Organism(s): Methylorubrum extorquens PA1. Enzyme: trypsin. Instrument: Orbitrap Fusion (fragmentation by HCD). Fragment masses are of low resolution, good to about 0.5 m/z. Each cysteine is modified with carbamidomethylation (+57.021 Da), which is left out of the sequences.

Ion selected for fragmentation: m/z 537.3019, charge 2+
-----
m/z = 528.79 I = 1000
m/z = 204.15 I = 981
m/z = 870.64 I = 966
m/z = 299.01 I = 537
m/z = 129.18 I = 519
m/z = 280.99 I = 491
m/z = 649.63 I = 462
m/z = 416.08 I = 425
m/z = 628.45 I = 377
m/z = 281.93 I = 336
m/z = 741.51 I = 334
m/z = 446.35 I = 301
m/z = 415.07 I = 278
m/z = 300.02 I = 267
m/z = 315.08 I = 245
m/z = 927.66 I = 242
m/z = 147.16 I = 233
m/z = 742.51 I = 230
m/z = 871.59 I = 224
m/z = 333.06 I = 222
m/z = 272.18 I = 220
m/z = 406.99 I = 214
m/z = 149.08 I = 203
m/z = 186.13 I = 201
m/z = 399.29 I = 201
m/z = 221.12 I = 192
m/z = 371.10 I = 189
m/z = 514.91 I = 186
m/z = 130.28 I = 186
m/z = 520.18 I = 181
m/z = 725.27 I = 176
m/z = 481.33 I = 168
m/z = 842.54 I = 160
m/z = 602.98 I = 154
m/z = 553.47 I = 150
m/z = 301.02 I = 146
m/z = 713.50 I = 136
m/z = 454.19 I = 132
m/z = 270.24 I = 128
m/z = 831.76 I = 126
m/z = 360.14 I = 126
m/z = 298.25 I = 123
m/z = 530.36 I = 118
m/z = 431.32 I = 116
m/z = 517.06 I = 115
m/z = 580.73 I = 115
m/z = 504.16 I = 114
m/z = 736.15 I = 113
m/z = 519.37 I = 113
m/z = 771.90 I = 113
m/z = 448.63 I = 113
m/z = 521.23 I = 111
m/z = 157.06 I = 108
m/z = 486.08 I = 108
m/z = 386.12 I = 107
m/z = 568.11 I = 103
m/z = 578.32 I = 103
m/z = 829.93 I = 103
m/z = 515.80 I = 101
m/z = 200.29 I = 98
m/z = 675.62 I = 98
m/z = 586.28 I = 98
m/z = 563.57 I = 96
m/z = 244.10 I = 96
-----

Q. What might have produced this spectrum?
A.
1) RLETQLEGK: secure

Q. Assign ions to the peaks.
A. 129.18 is a1 or y1-H2O | 147.16 is y1 | 204.15 is y2 | 270.24 is b2 | 399.29 is b3 | 446.35 is y4 | 528.79 is precursor-H2O++ | 628.45 is b5 | 741.51 is b6 | 870.64 is b7 | 871.59 is b7 iso1 | 927.66 is b8

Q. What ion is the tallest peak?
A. m/z 528.79 = precursor-H2O++; the whole peptide after loss of water.

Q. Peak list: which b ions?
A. b2, b3, b5, b6, b7 and b8.

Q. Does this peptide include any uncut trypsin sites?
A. 1, namely after R1.